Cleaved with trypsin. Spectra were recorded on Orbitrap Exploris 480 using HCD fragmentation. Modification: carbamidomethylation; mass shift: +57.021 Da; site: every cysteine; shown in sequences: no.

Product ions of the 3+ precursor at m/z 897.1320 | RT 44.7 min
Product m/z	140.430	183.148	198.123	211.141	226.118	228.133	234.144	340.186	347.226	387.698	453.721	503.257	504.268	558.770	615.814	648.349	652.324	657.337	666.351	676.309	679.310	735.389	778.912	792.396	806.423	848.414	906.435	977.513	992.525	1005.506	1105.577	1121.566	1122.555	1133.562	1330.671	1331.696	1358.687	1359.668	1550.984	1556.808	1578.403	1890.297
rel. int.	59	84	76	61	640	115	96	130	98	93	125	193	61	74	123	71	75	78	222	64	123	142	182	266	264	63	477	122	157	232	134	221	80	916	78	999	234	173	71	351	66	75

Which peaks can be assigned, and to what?
183.148 int PL-28
198.123 int QP-28
211.141 int PL
226.118 int QP
228.133 int IN
234.144 y2
340.186 int PLE
347.226 y3
387.698 b7-18^2
453.721 b8^2
503.257 b9^2
558.770 b10-17^2
615.814 b11^2
648.349 y6
652.324 int PQPLES
666.351 y13^2
679.310 b6
735.389 y7
778.912 y15^2
792.396 b7
806.423 y8
906.435 b8
977.513 a9
992.525 y10
1005.506 b9
1105.577 a10
1121.566 y11
1122.555 b21^2
1133.562 b10
1331.696 y13
1358.687 b12
1556.808 y15

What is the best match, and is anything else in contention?
RFNSSSINVQPQPLESVASSDVLSK
Reliability: 99%